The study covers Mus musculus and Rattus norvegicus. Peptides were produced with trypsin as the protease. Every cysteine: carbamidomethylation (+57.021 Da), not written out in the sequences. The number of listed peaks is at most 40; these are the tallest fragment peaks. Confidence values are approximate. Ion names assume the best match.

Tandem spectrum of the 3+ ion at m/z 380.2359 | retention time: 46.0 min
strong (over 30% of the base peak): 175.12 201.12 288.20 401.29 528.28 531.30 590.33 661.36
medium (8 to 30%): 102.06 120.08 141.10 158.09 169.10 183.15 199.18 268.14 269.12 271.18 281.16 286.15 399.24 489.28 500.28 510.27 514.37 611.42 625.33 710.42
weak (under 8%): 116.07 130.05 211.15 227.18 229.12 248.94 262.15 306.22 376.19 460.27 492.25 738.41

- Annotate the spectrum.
  401.29 = y3; 528.28 = b4; 175.12 = y1; 288.20 = y2; 625.33 = b5; 514.37 = y4; 500.28 = a4; 183.15 = internal-PI-CO; 286.15 = b2; 399.24 = b3; 510.27 = b4-H2O; 611.42 = y5; 268.14 = b2-H2O; 271.18 = y2-NH3; 102.06 = a1; 269.12 = b2-NH3; 710.42 = a6; 158.09 = y1-NH3; 199.18 = internal-II-CO; 306.22 = y5^2; 227.18 = internal-II; 738.41 = b6; 211.15 = internal-PI

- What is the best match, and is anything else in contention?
  - ERLEPIILR, 0.99

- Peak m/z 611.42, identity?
  The ion observed at m/z 611.42 is y5. It represents the last 5 residues (PIILR), charge 1+.

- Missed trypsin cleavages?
  The chain stayed uncut after R2, which makes 1.

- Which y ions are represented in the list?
  y1, y2, y3, y4 and y5.